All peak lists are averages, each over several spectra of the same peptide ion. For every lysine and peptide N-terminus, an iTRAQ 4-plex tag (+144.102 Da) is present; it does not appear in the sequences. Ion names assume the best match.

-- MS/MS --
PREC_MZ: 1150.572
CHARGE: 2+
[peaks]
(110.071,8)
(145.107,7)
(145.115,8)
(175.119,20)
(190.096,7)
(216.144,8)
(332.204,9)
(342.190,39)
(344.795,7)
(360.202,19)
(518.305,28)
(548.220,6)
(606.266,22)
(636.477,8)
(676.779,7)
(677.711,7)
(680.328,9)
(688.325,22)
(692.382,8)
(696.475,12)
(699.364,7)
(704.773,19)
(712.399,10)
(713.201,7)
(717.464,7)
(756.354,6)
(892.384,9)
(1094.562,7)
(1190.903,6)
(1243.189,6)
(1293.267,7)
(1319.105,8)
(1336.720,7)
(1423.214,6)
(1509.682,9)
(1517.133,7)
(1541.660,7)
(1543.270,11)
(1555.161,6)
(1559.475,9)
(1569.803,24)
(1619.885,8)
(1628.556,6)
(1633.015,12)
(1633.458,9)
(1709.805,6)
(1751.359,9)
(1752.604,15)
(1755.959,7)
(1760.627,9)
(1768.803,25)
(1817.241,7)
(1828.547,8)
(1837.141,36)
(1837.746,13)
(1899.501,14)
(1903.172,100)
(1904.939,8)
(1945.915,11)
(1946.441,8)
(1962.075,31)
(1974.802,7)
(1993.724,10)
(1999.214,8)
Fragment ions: y(1) at 175.119, y(4) at 518.305, y(6) at 712.399, b(1) at 216.144, b(3) at 360.202, b(5) at 606.266, b(8) at 892.384, b(3)-H2O at 342.190, a(3) at 332.204, immonium H at 110.071, cleaved tag at 145.107
Best match: AGSMDNGDGIAVGWLGHPVFR (0.90)
Modifications: only the fixed ones
Formula: C99[13C]3H154N29[15N]O29S
Theoretical neutral mass: 2299.1290 Da
Explained intensity: 22%
Bonds covered: 7 of 20
Protein: Photosystem II CP47 reaction center protein (psbB, P56777)
Residues: 327-347

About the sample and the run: The material is from Arabidopsis thaliana. Method used for fragmentation: HCD.